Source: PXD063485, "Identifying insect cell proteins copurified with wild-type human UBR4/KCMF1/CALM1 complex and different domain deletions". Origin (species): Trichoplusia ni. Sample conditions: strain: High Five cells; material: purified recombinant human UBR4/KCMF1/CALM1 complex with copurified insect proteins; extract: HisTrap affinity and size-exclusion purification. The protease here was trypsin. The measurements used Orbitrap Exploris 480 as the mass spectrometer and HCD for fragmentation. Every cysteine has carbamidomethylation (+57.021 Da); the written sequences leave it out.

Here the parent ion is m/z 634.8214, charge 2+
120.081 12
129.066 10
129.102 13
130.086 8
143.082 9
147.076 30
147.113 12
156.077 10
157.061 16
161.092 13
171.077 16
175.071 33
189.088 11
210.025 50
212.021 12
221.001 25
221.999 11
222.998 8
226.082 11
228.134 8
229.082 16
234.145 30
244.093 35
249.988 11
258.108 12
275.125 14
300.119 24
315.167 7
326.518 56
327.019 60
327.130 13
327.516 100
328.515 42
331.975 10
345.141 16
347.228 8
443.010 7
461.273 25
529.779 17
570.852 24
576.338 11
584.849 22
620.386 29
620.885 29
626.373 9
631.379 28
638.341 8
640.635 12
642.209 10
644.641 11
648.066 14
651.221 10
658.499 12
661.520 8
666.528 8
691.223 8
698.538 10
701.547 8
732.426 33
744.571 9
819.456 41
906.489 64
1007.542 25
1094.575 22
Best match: SSSTSSTGINLSK [high]
Mods: none; Mass error: +2.1 ppm; Explained intensity: 35%; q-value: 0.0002; Protein match: Mediator of RNA polymerase II transcription subunit 1 (LOC113498586, A0A7E5W2F2); Location: 1268-1280; Protein's organism: Trichoplusia ni; Neutral mass: 1267.628 Da; Order taken from the database: G8-I9
Fragment assignments:
| m/z | ion |
|---|---|
| 906.49 | y_9 |
| 819.46 | y_8 |
| 244.09 | b_3-H2O |
| 175.07 | b_2 |
| 732.43 | y_7 |
| 234.15 | y_2 |
| 147.08 | a_2 |
| 631.38 | y_6 |
| 1007.54 | y_10 |
| 461.27 | y_4 |
| 1094.58 | y_11 |
| 157.06 | b_2-H2O |
| 345.14 | b_4-H2O |
| 129.10 | y_1-H2O |
| 147.11 | y_1 |
| 347.23 | y_3 |
| 130.09 | y_1-NH3 |
| 315.17 | internal NLS |